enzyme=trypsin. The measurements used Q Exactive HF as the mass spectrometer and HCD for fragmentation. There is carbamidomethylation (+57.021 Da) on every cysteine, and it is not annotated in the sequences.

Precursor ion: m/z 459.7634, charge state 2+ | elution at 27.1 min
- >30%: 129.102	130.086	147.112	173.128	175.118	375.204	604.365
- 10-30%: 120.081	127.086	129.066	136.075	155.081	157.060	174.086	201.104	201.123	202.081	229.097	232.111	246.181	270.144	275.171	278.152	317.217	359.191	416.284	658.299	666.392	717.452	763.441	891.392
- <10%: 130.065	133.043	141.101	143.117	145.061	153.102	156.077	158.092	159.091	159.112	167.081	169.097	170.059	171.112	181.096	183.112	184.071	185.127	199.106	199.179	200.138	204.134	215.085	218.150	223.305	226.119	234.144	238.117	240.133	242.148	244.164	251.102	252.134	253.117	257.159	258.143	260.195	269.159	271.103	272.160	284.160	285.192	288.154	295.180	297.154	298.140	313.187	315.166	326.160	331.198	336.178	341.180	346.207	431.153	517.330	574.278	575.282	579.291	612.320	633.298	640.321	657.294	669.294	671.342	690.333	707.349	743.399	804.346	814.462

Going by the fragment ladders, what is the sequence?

Precursor neutral mass is 917.512 Da (m/z 459.7634, charge state 2+).

Here is the y series, read from the C-terminus and starting from water plus a proton (19.018):
y1 147.112: +128.094 = K
y2 246.181: +99.069 = V
y3 317.217: +71.036 = A
y4 416.284: +99.067 = V
y5 517.330: +101.046 = T
y6 604.365: +87.035 = S
y7 717.452: +113.087 = L/I
Between the last y ion and the whole peptide (MH+): 201.07 = a gap, perhaps N + S

b fragments, read from the N-terminus, starting with one proton (1.007):
b2 202.081: +201.074 = a gap, perhaps N + S
b3 315.166: +113.085 = L/I

These singly charged ions give only part of the sequence: [gap 201.074]LSTVAVK. Mass does not tell L from I, so L stands for either.

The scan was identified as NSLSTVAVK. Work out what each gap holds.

The gap of 201.074 is NS, calculated 201.075.
Calculated mass 917.518 Da; observed 917.512 Da.

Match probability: 99%
Fragment annotation:
129.102	y(1)-H2O+
130.086	y(1)-NH3+
147.112	y(1)+
174.086	a(2)+
184.071	b(2)-H2O+
202.081	b(2)+
246.181	y(2)+
270.144	internal SLS-H2O
272.160	internal TVA
288.154	internal SLS
297.154	b(3)-H2O+
298.140	b(3)-NH3+
315.166	b(3)+
317.217	y(3)+
359.191	internal STVA
416.284	y(4)+
517.330	y(5)+
604.365	y(6)+
717.452	y(7)+